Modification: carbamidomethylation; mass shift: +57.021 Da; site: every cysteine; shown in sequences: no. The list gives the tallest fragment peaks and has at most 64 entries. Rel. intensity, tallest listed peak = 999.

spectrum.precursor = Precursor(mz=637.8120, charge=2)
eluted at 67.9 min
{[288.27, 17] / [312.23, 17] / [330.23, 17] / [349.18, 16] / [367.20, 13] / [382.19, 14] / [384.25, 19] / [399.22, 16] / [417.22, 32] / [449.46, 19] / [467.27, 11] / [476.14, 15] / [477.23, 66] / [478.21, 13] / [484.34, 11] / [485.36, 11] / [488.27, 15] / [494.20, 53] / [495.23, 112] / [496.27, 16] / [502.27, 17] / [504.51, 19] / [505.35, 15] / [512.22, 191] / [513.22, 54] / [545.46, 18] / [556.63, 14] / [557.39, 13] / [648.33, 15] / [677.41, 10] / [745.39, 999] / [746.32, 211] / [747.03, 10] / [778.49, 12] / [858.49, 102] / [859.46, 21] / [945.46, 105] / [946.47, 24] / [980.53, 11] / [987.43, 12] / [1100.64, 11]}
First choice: GSGQSLPCAELR
Probability correct: 99%
PTMs: only the fixed ones | Elemental formula: C51H87N17O19S | Calculated monoisotopic mass: 1273.6085 Da | Error: +0.8 ppm | Bond coverage: 3 of 11 | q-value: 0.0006 | Species: Bdellovibrio bacteriovorus
Annotated peaks: 745.39 = y6, 746.32 = y6 13C, 512.22 = b6-H2O, 945.46 = y8, 858.49 = y7, 946.47 = y8 13C, 859.46 = y7 13C

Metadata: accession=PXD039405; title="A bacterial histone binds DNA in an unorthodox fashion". Recorded for this sample: organism: Bdellovibrio bacteriovorus; material: cells; extract: sucrose gradient top fraction (soluble cytosolic proteins); method: LTQ Orbitrap Velos, CID, 120 min stepped gradient. Cleavage enzyme: trypsin. Fragmentation used: CID. Fragment m/z values are accurate only to about 0.5.